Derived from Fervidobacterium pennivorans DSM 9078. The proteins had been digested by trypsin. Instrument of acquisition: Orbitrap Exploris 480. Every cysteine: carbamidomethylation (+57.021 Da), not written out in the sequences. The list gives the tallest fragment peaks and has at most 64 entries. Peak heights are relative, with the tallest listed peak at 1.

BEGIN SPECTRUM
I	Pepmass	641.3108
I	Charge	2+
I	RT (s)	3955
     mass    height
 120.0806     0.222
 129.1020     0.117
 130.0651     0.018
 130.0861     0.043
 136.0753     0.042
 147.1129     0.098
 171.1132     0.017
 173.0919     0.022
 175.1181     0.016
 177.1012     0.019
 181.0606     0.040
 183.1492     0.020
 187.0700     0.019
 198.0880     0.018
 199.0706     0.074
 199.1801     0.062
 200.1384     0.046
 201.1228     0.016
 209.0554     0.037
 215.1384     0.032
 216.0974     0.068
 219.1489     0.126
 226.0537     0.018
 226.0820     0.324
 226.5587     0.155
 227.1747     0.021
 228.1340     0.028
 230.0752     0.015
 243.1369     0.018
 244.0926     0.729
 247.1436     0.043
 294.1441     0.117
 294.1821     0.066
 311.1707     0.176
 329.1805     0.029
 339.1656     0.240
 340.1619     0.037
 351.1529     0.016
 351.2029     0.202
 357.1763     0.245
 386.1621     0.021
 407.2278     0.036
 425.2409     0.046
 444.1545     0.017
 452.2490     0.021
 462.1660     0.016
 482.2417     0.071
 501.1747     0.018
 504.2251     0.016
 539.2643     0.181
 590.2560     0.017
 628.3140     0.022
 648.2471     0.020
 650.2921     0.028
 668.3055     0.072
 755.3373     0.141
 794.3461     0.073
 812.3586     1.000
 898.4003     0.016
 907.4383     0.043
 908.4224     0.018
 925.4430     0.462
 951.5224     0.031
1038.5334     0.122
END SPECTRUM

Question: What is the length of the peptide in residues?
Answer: It contains 12 residues.

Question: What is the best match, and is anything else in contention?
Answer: ENLLGSEGMGFK (confidence 99%)

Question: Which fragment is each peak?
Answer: 812.3586 -> y8+, 244.0926 -> b2+, 925.4430 -> y9+, 226.0820 -> b2-H2O+, 357.1763 -> b3+, 339.1656 -> b3-H2O+, 120.0806 -> imm(F), 351.2029 -> y3+, 539.2643 -> y5+, 755.3373 -> y7+, 1038.5334 -> y10+, 129.1020 -> y1-H2O+, 147.1129 -> y1+, 794.3461 -> y8-H2O+, 668.3055 -> y6+, 482.2417 -> y4+, 216.0974 -> a2+, 294.1821 -> y2+, 199.1801 -> LL-CO internal, 200.1384 -> NL-CO internal, 130.0861 -> y1-NH3+, 907.4383 -> y9-H2O+, 329.1805 -> a3+, 228.1340 -> NL internal, 650.2921 -> y6-H2O+, 452.2490 -> b4-H2O+, 227.1747 -> LL internal, 187.0700 -> EG internal, 908.4224 -> y9-NH3+, 171.1132 -> LG internal

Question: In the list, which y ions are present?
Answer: y1, y2, y3, y4, y5, y6, y7, y8, y9 and y10.

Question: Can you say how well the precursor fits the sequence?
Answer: Taking 641.3108 as the calculated m/z, the error equals 0.0 ppm.